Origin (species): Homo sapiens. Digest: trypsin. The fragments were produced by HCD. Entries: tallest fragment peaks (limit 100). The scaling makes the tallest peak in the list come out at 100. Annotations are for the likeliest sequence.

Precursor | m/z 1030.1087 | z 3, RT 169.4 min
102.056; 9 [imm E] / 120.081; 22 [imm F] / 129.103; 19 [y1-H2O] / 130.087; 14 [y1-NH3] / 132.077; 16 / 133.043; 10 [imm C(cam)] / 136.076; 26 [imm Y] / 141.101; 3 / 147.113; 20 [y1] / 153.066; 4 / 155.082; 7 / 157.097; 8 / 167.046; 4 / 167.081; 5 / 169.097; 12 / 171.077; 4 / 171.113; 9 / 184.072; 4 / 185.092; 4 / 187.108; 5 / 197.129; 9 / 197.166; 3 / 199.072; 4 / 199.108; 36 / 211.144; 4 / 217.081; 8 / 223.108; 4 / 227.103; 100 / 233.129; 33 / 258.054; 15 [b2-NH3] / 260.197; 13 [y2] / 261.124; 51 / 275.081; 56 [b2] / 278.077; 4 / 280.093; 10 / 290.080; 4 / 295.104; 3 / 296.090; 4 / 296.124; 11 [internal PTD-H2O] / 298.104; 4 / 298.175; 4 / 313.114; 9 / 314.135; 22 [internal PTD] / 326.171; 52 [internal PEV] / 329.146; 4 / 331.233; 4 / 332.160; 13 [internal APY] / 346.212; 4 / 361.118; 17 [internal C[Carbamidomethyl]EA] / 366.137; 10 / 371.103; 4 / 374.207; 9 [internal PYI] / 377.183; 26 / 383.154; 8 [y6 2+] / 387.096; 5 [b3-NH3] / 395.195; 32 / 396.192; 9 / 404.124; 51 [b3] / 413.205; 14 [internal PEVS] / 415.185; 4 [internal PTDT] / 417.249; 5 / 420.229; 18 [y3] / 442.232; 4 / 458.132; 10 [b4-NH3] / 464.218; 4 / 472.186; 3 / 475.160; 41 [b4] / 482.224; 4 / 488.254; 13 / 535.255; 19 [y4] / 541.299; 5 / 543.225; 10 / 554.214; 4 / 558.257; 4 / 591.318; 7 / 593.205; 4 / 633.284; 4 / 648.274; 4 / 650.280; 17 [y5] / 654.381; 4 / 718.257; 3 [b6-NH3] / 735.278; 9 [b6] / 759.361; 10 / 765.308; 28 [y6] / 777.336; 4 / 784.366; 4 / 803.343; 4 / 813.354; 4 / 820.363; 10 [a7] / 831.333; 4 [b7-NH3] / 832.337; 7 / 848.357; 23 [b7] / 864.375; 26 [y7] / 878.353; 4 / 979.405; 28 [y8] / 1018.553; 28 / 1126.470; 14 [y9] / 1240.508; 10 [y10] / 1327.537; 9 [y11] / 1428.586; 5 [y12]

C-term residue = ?
K, lysine.

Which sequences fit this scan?
NC[Carbamidomethyl]EAPYIPEVSSPTDTSNFDVDDDC[Carbamidomethyl]LK (prob. 99%)

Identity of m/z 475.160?
m/z 475.160 is due to b4, that is, the first 4 residues (NCEA), charge 1+.

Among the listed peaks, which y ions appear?
y1, y2, y3, y4, y5, y6, y7, y8, y9, y10, y11 and y12.